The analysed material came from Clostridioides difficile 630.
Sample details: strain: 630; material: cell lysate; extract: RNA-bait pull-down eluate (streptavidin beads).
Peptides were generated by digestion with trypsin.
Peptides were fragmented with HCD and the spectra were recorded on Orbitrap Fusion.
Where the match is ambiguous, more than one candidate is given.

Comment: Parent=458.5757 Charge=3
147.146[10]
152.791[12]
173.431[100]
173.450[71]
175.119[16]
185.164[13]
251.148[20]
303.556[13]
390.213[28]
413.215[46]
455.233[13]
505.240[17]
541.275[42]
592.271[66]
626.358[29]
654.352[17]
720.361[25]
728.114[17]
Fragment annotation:
* 175.119 = y1
* 390.213 = y3
* 505.240 = y4
* 592.271 = y5
* 720.361 = y6
* 413.215 = b3
* 541.275 = b4
* 654.352 = b5
Call: [+42.0106]-RVDQLKSDQSR, fairly confident
Mods: acetylation on the N-terminus
Monoisotopic mass: 1372.7059 Da
Precursor error: -0.5 ppm
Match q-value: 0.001
Protein: Keratin, type II cytoskeletal 1 (KRT1, P04264)
Protein positions: 241-251
Species: Homo sapiens
Neutral mass: 1372.705 Da
Stretches of unproven order: R1-D3, Q9-S10